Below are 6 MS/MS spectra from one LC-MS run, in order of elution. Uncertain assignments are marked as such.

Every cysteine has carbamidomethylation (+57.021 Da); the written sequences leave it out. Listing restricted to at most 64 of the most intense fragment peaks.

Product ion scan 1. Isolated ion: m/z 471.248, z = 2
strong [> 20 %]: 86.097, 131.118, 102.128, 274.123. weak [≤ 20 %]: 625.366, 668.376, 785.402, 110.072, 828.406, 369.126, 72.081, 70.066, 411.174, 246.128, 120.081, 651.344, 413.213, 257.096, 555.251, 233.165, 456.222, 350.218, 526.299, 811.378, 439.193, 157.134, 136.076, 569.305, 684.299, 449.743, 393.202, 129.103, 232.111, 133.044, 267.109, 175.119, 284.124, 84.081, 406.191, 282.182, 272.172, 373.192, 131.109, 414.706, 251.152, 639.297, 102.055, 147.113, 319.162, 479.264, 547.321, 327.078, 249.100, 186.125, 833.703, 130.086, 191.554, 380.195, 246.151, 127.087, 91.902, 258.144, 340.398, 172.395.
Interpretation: ICPPDLAR
Probability correct: 55%
Runners-up: another sequence or form - 45%
Annotation: 175.12 (y1); 668.38 (y6); 828.41 (y7); 414.71 (y7^2); 274.12 (b2); 651.34 (y6-NH3); 811.38 (y7-NH3); 406.19 (y7-NH3^2); 246.13 (a2); 70.07 (imm. P); 86.10 (imm. L/I); 133.04 (imm. C(cam))

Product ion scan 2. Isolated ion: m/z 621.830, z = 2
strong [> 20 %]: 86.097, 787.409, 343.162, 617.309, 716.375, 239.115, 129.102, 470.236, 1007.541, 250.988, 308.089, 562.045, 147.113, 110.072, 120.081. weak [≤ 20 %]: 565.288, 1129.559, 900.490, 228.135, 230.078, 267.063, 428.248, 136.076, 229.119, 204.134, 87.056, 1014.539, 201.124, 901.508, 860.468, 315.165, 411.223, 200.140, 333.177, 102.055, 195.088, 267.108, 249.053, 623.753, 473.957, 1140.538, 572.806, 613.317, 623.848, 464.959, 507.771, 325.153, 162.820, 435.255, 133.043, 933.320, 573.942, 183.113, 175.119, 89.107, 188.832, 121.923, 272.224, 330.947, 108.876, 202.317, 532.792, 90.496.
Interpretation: no peptide assigned

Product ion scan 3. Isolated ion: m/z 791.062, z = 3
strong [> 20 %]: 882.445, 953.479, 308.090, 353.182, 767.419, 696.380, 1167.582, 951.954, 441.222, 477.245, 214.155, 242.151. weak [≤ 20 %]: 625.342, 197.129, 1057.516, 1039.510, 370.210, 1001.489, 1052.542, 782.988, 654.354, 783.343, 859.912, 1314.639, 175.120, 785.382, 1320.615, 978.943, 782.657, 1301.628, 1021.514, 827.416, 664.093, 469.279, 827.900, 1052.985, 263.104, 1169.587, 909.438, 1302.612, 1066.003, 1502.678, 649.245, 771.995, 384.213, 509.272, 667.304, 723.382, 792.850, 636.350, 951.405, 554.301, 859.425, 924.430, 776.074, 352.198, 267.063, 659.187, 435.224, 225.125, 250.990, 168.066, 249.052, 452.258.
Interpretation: QLQVGQSQSTFDVANAAAIHER selected as M+1
Probability correct: 90%
Annotation: 175.12 (y1); 441.22 (y3); 554.30 (y4); 625.34 (y5); 696.38 (y6); 767.42 (y7); 384.21 (y7^2); 242.15 (b2); 370.21 (b3); 469.28 (b4); 654.35 (b6); 225.13 (b2-NH3); 352.20 (b3-H2O); 353.18 (b3-NH3); 509.27 (b5-NH3); 636.35 (b6-H2O); 723.38 (b7-H2O); 1039.51 (b10-H2O); 214.16 (a2)

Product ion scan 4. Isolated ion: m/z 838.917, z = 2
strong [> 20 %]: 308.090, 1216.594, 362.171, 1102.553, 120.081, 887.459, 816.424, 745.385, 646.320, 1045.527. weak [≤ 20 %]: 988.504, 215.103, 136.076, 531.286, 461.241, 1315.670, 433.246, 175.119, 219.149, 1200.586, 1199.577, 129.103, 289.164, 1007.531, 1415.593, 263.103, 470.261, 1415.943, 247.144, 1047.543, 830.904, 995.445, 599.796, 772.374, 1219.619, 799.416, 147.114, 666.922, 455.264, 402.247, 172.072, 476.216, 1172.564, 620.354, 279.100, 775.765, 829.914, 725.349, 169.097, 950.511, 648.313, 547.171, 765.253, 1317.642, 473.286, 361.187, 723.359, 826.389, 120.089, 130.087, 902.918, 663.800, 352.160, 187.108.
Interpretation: unidentified

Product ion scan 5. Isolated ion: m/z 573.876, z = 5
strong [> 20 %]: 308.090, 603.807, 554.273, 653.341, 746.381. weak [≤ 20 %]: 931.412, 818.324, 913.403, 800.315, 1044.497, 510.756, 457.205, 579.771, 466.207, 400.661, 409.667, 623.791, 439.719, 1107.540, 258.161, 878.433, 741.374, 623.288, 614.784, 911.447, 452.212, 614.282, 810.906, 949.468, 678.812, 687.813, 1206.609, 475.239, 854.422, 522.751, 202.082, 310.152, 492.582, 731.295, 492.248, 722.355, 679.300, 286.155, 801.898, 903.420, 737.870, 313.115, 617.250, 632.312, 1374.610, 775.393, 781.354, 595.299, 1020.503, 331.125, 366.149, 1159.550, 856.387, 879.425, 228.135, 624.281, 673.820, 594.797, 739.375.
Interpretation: unassigned

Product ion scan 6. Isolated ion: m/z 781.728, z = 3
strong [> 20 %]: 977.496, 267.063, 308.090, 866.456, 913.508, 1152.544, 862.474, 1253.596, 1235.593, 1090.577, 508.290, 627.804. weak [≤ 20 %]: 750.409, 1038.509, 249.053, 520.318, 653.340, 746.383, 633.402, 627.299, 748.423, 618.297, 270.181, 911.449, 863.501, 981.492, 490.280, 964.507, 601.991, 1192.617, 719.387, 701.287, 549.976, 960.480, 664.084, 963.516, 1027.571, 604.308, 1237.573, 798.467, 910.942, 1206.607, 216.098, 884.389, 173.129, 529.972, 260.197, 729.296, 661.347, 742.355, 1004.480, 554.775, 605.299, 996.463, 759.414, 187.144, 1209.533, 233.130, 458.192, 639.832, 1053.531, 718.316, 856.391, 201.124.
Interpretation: none found

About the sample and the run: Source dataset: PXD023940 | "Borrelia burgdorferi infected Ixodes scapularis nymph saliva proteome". Sample details: organism: Ixodes scapularis; material: saliva. Digested with trypsin. Spectrometer: Q Exactive.